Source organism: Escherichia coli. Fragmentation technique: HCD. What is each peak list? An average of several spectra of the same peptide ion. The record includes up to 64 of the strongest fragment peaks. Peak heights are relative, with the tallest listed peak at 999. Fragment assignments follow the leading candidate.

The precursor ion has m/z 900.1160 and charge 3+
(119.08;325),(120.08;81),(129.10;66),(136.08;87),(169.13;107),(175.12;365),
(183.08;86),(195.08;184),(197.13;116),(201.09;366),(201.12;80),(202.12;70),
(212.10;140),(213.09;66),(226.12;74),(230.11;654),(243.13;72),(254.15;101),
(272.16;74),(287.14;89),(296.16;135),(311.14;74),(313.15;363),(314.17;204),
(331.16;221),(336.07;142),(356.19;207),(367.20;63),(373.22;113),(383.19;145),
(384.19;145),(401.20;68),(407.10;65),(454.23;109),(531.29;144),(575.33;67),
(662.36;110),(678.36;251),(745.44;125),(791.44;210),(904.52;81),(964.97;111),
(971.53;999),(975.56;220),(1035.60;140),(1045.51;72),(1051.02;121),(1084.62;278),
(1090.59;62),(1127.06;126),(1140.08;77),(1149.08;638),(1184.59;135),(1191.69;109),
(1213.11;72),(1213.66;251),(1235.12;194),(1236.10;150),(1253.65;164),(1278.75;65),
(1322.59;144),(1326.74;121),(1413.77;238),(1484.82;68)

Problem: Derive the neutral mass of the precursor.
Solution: A neutral mass of 2697.326 Da follows from (m/z − 1.00728) × 3.

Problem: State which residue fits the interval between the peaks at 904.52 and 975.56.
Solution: The two peaks differ by 71.04; this matches alanine (A), residue mass 71.04.

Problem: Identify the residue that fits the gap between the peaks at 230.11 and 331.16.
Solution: Observed difference: 101.05. Matching residue: threonine (T). Residue mass: 101.05.

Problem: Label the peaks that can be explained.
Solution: 120.08 (Imm-F) | 136.08 (Imm-Y) | 169.13 (internal-PV-CO) | 175.12 (y1) | 197.13 (internal-PV) | 202.12 (a2) | 212.10 (b2-H2O) | 213.09 (b2-NH3) | 226.12 (internal-PQ) | 230.11 (b2) | 243.13 (internal-EL) | 254.15 (internal-VAT-H2O) | 272.16 (internal-VAT) | 296.16 (internal-ELA-H2O) | 313.15 (b3-H2O) | 314.17 (internal-ELA) | 331.16 (b3) | 356.19 (y3-NH3) | 373.22 (y3) | 384.19 (b4-H2O) | 531.29 (y5) | 678.36 (y6) | 791.44 (y7) | 904.52 (y8) | 964.97 (y17^2) | 975.56 (y9) | 1051.02 (y19^2) | 1090.59 (y10) | 1149.08 (y21^2) | 1184.59 (y22^2) | 1235.12 (y23^2) | 1253.65 (y11)

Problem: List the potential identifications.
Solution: TQTAPVATPQELADYDAIIFGTPTR with a sodium ion in place of a proton (+21.982 Da) (unlocalised) (prob. 0.99)

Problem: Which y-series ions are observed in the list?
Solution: y1, y3, y5, y6, y7, y8, y9, y10, y11, y17, y19, y21, y22 and y23.

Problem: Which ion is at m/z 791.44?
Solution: Ion y7 is the peak at m/z 791.44: the last 7 residues (IFGTPTR), charge 1+.

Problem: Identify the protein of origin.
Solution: NAD(P)H dehydrogenase (quinone) (wrbA, P0A8G6), residues 55 to 79.

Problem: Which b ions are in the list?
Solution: b2 and b3.